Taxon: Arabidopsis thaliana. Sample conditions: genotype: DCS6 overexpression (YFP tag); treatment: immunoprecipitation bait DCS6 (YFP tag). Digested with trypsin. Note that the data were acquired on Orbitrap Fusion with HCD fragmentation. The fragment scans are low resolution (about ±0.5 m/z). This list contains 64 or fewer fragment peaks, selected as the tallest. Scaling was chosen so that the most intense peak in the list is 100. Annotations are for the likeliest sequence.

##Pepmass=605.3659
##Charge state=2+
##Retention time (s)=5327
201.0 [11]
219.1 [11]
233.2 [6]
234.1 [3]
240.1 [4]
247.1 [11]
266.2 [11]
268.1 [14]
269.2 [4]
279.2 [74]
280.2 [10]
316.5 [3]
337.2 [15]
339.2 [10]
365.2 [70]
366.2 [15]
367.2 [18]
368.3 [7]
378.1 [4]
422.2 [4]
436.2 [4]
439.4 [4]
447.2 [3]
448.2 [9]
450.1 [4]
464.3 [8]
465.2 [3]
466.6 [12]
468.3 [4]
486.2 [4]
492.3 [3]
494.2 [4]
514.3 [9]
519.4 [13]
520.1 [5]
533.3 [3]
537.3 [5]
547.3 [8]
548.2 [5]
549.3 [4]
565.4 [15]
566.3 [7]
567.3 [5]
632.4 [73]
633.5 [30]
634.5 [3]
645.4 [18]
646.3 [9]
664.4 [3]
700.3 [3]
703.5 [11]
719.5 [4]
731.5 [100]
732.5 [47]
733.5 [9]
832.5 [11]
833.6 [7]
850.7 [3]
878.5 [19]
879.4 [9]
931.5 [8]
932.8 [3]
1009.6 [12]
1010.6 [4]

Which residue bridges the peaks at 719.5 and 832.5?
The residue mass of leucine or isoleucine (L/I) is 113.1, which matches the gap of 113.0.

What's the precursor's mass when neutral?
1208.717 Da [(m/z − 1.00728) × 2].

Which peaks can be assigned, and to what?
279.2: y2 +FL
645.4: y6
1009.6: y10
565.4: b6
719.5: b8 +PG
832.5: b9 +I
931.5: b10 +V
547.3: b6-H2O
367.2: a4
537.3: a6
566.3: b6 isotope
646.3: y6 isotope
833.6: b9 isotope
1010.6: y10 isotope

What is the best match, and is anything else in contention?
TVPPAVPGIVFL
Confidence: 99%

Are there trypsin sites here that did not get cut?
Zero missed sites.

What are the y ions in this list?
y2, y6 and y10.

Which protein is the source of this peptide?
Fructose-bisphosphate aldolase 5, cytosolic (FBA5, O65581), residues 254 to 265.